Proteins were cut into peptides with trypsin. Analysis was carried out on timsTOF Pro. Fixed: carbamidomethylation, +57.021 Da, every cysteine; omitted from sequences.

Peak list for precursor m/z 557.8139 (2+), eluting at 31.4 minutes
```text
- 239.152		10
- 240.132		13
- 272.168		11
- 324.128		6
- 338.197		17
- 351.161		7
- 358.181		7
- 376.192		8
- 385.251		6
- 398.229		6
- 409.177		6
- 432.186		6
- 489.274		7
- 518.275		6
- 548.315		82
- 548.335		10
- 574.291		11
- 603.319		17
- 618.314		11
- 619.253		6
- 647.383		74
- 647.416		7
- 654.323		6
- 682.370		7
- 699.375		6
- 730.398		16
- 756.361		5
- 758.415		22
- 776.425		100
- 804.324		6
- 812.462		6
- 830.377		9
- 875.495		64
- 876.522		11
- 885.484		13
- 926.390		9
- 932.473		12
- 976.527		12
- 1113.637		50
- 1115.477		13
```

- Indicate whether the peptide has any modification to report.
  Yes; cyclisation to pyroglutamate on the N-terminus.

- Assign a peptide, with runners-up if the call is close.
  [-17.0265]-QKVEVYLPR
Certainty: firm, 99%

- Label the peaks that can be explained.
    272.168 y2
  385.251 y3
  548.315 y4
  647.383 y5
  776.425 y6
  875.495 y7
  240.132 b2
  758.415 y6-H2O

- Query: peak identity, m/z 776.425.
  m/z 776.425 = y6; the last 6 residues (EVYLPR), charge 1+.